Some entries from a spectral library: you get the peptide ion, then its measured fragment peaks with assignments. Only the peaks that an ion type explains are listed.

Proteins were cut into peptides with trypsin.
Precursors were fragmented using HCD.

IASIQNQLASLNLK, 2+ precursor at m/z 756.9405
129.102(0.42) y1-H2O+
130.086(0.25) y1-NH3+
147.113(0.40) y1+
157.133(0.49) a2+
159.076(0.17) AS internal
173.128(0.83) SI-CO internal
183.112(0.11) SI-H2O internal
185.128(0.97) b2+
200.139(0.17) LN-CO internal
201.123(0.29) SI internal
228.134(0.20) LN internal
242.149(0.30) IQ internal
243.109(0.39) QN internal
254.149(1.00) b3-H2O+
260.196(0.23) y2+
272.160(0.65) b3+
311.170(0.08) SIQ-H2O internal
315.166(0.18) SLN internal
329.181(0.10) SIQ internal
356.192(0.18) IQN internal
357.211(0.15) y3-NH3+
367.235(0.13) b4-H2O+
371.165(0.11) QNQ internal
374.239(0.32) y3+
386.200(0.11) ASLN internal
427.229(0.06) NQLA internal
484.253(0.06) IQNQ internal
487.323(0.18) y4+
574.356(0.35) y5+
645.393(0.36) y6+
886.537(0.08) y8+
1000.579(0.19) y9+
1111.613(0.13) y10-NH3+
1128.638(0.08) y10+
Estimated probability: 99%

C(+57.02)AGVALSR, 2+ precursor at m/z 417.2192
60.045(0.16) imm(S)
72.081(0.56) imm(V)
86.097(1.00) imm(L/I)
112.087(0.08) imm(R-NH3)
129.102(0.37) GV-CO internal
133.043(0.28) a1+
157.097(0.05) GV internal
157.133(0.03) AL-CO internal
158.092(0.06) y1-NH3+
175.119(0.27) y1+
185.129(0.04) AL internal
204.080(0.43) a2+
228.134(0.14) AGV internal
232.074(0.12) b2+
245.124(0.08) y2-NH3+
262.151(0.05) y2+
289.096(0.12) b3+
358.210(0.04) y3-NH3+
375.234(0.06) y3+
446.273(0.19) y4+
545.341(0.04) y5+
602.360(0.25) y6+
673.397(0.09) y7+
Estimated probability: 99%